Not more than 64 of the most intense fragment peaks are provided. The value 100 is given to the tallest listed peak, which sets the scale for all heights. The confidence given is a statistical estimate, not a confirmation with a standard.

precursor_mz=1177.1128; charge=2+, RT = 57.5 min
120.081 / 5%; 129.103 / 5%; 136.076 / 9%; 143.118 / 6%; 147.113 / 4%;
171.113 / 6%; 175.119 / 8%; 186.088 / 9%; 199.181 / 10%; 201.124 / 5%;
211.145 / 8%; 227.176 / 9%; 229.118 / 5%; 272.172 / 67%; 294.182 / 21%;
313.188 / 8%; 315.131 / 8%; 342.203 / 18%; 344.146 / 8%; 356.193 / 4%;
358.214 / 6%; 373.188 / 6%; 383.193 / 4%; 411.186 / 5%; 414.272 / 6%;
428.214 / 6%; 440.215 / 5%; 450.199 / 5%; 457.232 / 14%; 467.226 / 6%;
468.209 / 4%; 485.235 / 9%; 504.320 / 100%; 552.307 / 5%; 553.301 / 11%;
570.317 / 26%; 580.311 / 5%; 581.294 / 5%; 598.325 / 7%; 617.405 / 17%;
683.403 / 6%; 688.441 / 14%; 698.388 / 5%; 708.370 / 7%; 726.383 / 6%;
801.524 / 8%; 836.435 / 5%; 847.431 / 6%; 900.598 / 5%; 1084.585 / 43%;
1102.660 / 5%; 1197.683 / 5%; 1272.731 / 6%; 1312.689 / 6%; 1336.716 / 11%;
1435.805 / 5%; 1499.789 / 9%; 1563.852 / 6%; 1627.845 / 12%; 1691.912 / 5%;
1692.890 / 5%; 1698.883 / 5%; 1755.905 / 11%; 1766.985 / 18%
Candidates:
#1 GIGQELGAGAYSM(ox)SDVLALPIFK (99%)
Monoisotopic mass: 2352.2035 Da
Bonds covered: 16 of 22
Peak labels:
y4: 504.320
y2: 294.182
y5: 617.405
y6: 688.441
y15: 1627.845
y12: 1336.716
y17: 1755.905
Y immonium: 136.076
y13: 1499.789
b5: 485.235
GQ internal: 186.088
y7: 801.524
GQE internal: 315.131
LP internal: 211.145
b8-H2O: 708.370
b6: 598.325
b5-H2O: 467.226
b2: 171.113
b8: 726.383
y15-CH4SO: 1563.852
a2: 143.118
IGQE internal: 428.214
y12-CH4SO: 1272.731
PIF internal: 358.214
y17-CH4SO: 1691.912
b10-H2O: 836.435
b6-H2O: 580.311
b6-NH3: 581.294
y16: 1698.883
y1-H2O: 129.103
F immonium: 120.081
a8: 698.388
y8: 900.598
y10: 1102.660
b5-NH3: 468.209
y1: 147.113
b4: 356.193

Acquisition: The sample was taken from Homo sapiens. Fragmented by HCD.